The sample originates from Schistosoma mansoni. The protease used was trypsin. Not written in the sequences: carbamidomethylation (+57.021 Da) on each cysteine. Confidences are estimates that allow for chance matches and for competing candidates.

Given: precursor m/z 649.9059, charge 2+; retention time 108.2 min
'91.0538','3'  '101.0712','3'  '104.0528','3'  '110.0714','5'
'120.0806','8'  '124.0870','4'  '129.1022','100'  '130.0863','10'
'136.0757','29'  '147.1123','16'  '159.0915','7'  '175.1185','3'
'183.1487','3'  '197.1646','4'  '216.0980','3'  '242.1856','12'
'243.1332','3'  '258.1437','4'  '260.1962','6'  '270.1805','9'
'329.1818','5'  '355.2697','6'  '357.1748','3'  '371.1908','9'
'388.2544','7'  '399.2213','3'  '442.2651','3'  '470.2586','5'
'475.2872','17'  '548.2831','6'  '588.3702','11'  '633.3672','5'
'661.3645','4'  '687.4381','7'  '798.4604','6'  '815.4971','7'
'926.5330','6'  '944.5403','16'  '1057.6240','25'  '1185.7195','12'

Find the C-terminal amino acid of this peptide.
Lysine, K.

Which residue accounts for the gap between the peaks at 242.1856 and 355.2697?
A gap of 113.0841 fits leucine or isoleucine (L/I), residue mass 113.0841.

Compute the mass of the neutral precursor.
Subtract 1.00728 from the m/z and multiply the result by 2: 1297.797 Da.

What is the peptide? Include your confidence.
IKLEQVISGALK
Assignment confidence: 99%
Other possibilities: n/a

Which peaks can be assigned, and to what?
- y_1, 147.1123
- y_2, 260.1962
- y_4, 388.2544
- y_5, 475.2872
- y_6, 588.3702
- y_7, 687.4381
- y_8, 815.4971
- y_9, 944.5403
- y_10, 1057.6240
- y_11, 1185.7195
- b_2, 242.1856
- b_3, 355.2697
- y_1-18, 129.1022
- y_1-17, 130.0863
- y_9-18, 926.5330
- internal SGA, 216.0980
- internal LE, 243.1332
- internal ISG, 258.1437
- internal ISGA, 329.1818
- internal EQV, 357.1748
- internal LEQ, 371.1908
- internal LEQV, 470.2586
- imm. Q, 101.0712

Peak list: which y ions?
y1, y2, y4, y5, y6, y7, y8, y9, y10 and y11.

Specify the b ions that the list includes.
b2 and b3.

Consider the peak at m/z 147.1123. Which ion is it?
Identity of m/z 147.1123: y_1 - the last residue (K), charge 1+.